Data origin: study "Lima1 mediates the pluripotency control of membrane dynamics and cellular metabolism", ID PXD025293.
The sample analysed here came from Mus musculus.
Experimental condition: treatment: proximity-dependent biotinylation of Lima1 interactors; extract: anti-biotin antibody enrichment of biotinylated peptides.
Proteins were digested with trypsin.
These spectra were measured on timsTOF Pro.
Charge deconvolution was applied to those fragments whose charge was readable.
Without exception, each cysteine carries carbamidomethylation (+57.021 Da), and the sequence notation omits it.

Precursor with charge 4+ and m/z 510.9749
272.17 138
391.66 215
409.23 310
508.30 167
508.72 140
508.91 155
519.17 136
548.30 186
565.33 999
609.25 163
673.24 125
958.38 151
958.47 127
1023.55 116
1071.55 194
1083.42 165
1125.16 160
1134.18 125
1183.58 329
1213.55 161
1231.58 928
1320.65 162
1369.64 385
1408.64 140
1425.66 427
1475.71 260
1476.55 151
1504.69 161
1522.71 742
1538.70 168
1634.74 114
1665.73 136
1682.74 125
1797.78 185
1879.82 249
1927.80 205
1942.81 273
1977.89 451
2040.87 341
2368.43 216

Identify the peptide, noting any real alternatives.
PM(+15.99)NCPGHCLMFDHRPR
Confidence: 95%

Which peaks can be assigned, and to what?
m/z 565.33: y4
m/z 1231.58: y9
m/z 1522.71: y12
m/z 1425.66: y11
m/z 2040.87: precursor
m/z 1879.82: y15-64
m/z 1071.55: y8
m/z 548.30: y4-17
m/z 1083.42: b9
m/z 1504.69: y12-18
m/z 1476.55: b12
m/z 1408.64: y11-17
m/z 272.17: y2
m/z 519.17: b4
m/z 1665.73: y13-17
m/z 958.47: y7
m/z 1682.74: y13
m/z 673.24: b6

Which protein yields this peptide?
Threonine--tRNA ligase 1, cytoplasmic (Tars1, Q9D0R2), residues 409 to 424.

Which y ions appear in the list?
y2, y4, y7, y8, y9, y11, y12 and y13.

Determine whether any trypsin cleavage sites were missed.
None.